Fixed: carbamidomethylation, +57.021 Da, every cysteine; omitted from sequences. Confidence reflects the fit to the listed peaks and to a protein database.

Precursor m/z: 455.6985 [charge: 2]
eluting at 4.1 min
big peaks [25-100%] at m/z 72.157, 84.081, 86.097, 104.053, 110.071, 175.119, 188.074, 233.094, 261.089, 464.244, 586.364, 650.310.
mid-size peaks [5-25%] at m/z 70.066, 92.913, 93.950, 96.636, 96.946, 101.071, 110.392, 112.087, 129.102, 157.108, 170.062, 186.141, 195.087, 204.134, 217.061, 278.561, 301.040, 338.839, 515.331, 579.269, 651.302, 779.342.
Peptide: MEADSTTR
Assignment confidence: high
Modifications: none | Molecular formula: C34H59N11O16S | Calculated mass: 909.3862 Da | Mass error: -4.1 ppm | Matched intensity: 44% | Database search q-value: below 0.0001 | Protein's organism: Nitrospira moscoviensis
Explained peaks: 104.053 [imm. M], 112.087 [imm. R-NH3], 157.108 [y1-H2O], 175.119 [y1], 233.094 [a2], 261.089 [b2], 464.244 [y4], 579.269 [y5], 650.310 [y6], 779.342 [y7]

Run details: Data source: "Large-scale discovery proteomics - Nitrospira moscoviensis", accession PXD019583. In terms of species, the sample is from Nitrospira moscoviensis. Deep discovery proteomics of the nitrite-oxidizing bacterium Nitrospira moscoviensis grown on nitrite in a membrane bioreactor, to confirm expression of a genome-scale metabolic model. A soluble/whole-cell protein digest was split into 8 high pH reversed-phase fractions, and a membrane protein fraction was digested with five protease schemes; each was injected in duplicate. Sample details: run type: fraction series; strain: M-1; genome: NZ_CP011801.1; material: cells; medium: NOB mineral salts medium with nitrite; setting: membrane bioreactor, steady state; extract: soluble protein fraction, high pH reversed-phase fractionated; fraction: high pH fraction 8. The protease used was trypsin. The instrument used was Q Exactive.